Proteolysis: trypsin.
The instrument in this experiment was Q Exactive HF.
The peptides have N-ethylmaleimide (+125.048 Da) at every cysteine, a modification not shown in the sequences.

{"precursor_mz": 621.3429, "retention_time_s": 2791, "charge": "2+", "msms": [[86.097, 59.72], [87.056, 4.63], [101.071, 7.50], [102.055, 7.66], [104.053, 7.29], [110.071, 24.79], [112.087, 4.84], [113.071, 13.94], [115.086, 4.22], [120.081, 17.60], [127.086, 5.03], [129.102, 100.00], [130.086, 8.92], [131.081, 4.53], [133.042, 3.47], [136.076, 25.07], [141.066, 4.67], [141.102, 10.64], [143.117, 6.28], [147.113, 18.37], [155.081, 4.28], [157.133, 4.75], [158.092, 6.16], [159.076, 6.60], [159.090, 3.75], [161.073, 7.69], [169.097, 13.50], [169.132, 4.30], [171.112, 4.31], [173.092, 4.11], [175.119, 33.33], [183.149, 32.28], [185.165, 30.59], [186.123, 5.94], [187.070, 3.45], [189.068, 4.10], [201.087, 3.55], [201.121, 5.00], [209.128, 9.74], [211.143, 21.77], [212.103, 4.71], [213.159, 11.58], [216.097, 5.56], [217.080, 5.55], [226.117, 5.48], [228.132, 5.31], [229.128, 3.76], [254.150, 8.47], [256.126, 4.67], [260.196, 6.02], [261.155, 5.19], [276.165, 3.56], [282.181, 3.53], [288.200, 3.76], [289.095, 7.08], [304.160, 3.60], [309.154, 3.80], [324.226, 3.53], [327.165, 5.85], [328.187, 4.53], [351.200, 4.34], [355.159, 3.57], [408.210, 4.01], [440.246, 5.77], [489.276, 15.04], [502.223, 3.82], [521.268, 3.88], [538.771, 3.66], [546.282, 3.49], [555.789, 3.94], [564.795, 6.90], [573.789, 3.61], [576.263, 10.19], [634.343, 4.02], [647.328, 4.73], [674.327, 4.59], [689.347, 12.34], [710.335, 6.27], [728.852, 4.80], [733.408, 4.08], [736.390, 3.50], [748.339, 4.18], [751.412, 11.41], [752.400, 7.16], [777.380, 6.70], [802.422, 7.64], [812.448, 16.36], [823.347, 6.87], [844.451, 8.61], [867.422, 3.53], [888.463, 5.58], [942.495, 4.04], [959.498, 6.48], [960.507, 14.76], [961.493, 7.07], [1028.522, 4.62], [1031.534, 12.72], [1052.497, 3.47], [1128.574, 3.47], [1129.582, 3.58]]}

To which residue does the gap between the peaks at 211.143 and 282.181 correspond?
The gap amounts to 71.038; the matching residue is alanine (A) at residue mass 71.037.

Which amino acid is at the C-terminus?
That is lysine (K).

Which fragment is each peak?
* 86.097 = imm(L/I)
* 87.056 = imm(N)
* 102.055 = imm(E)
* 129.102 = y1-H2O
* 130.086 = y1-NH3
* 147.113 = y1
* 183.149 = a2
* 211.143 = b2
* 256.126 = int. PAS
* 261.155 = y2
* 282.181 = b3
* 327.165 = int. PASA
* 351.200 = b4-H2O
* 440.246 = b5
* 502.223 = y4-NH3
* 555.789 = y11-H2O^2
* 564.795 = y11^2
* 576.263 = y5
* 689.347 = y6
* 802.422 = y7
* 942.495 = y9-H2O
* 960.507 = y9
* 1031.534 = y10
* 1128.574 = y11
* 1129.582 = y11 isotope

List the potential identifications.
LPASALLGEENK
Confidence: 99%